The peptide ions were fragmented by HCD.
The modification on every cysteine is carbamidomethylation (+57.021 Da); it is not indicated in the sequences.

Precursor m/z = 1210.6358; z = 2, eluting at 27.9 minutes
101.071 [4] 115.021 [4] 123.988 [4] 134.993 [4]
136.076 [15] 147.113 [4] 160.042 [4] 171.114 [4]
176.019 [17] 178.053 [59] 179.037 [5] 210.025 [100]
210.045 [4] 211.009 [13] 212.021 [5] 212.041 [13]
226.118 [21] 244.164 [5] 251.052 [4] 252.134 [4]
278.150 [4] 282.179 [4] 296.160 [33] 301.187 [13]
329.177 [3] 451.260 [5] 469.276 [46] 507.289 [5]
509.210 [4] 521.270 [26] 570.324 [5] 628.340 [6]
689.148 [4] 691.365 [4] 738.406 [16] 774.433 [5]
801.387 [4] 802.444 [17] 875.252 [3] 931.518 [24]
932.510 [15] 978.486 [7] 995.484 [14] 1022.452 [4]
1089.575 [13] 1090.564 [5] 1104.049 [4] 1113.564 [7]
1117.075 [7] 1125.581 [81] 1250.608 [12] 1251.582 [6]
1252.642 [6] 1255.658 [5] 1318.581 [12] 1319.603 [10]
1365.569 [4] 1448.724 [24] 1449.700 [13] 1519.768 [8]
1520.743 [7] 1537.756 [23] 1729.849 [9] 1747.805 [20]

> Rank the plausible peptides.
{"AVPPTPQPLAPTPSAPCPATPAGPK": 0.99}

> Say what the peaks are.
imm. Q (101.071), y1+ (147.113), b2+ (171.114), internal-PAG (226.118), y2+ (244.164), internal-PPT-H2O (278.150), internal-PLA (282.179), internal-PPT (296.160), y3+ (301.187), y5+ (469.276), internal-PQPLA (507.289), internal-PPTPQ (521.270), y6+ (570.324), b7+ (691.365), y8+ (738.406), y10-NH3+ (978.486), y10+ (995.484), y23-NH3++ (1117.075), y23++ (1125.581), y13+ (1250.608), y15+ (1448.724), y16+ (1519.768)

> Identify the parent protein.
Dihydrolipoyllysine-residue acetyltransferase component of pyruvate dehydrogenase complex, mitochondrial (DLAT, P10515), residues 328 to 352.

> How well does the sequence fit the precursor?
We calculate m/z 1210.6358, so the error is 0.0 ppm.

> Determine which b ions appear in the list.
b2 and b7.